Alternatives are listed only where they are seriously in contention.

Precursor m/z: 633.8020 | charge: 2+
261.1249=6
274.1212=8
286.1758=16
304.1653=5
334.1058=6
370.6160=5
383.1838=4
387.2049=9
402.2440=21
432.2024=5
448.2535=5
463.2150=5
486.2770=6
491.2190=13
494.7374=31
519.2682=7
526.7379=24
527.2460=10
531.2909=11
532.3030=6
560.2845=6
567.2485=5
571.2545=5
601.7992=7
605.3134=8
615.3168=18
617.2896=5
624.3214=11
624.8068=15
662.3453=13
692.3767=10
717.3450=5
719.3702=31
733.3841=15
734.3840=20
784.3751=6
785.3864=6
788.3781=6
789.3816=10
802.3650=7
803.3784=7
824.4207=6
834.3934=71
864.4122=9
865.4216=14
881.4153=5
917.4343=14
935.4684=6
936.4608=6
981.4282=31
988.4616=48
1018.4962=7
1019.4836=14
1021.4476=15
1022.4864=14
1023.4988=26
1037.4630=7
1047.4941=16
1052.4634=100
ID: TIAM(ox)DSTEGLGR
ID confidence: very high
Mods: oxidation on M4
Molecular formula: C50H87N15O21S
Theoretical neutral mass: 1265.5922 Da
Precursor error: -2.1 ppm
From protein: ATP synthase subunit beta (atpD, Q1CX36)
Protein's organism: Myxococcus xanthus
Observed mass: 1265.589 Da
Residues the ladder does not order: T1-I2, S6-T7, G9-R12
Ion assignments:
  286.18 b3
  334.11 internal AM(ox)D
  402.24 y4
  491.22 y9++
  494.74 y10-CH4SO++
  526.74 y10++
  531.29 y5
  601.80 precursor-CH4SO++
  615.32 y6-NH3
  719.37 y7
  834.39 y8
  917.43 y9-CH4SO
  981.43 y9
  988.46 y10-CH4SO
  1052.46 y10

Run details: The sample comes from Myxococcus xanthus. Cells with biotin 100 µM and cephalexin 35 µg/ml for 4 h; RIPA lysis, streptavidin bead enrichment, on-bead trypsin digest, C18 desalting; nanoLC C18 40 min gradient, Orbitrap Exploris 480, data-dependent acquisition. Sample details: material: cells; treatment: biotin 100 µM and cephalexin 35 µg/ml; time: 4 h; medium: 1% CTT liquid medium; extract: streptavidin enrichment of biotinylated proteins, on-bead tryptic digest. Proteins were proteolysed with trypsin. Acquisition details: instrument Orbitrap Exploris 480, fragmentation HCD.